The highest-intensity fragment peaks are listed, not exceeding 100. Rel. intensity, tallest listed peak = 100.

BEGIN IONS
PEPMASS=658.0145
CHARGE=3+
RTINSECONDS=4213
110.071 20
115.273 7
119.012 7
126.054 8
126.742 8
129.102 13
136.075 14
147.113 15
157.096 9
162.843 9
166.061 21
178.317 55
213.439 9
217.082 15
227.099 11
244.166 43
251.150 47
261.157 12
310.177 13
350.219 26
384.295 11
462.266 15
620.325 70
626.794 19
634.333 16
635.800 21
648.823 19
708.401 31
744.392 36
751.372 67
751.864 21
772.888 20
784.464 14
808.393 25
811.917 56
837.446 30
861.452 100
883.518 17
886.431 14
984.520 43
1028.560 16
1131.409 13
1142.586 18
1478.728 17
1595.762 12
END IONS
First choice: IHVMDLADGHVDALGALPK (prob. 90%)
Modifications: none | Chemical formula: C87H142N24O26S | Mass error: -1.6 ppm | Matched intensity: 43% | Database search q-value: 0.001 | Measured neutral mass: 1971.022 Da | Peptide ends: one end was not made by the enzyme | Order not shown by the fragments: M4-H10, D12-G15
What each peak is: 147.113 [y1] | 244.166 [y2] | 784.464 [y8] | 883.518 [y9] | 811.917 [y16^2] | 861.452 [y17^2] | 620.325 [y18^3] | 251.150 [b2] | 350.219 [b3] | 772.888 [b15^2] | 808.393 [b16^2] | 129.102 [y1-18] | 110.071 [immonium H]

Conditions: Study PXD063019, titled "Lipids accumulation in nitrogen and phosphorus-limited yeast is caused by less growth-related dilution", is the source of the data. Organisms in this study: Yarrowia lipolytica and Rhodotorula toruloides. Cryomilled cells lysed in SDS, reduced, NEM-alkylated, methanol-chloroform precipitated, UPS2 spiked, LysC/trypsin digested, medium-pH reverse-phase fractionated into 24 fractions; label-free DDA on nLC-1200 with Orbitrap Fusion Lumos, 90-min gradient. Recorded for this sample: strain: IFO0880; material: cells; method: label-free data-dependent acquisition, Orbitrap Fusion Lumos. Proteins were proteolysed with trypsin. MS/MS fragmentation: HCD.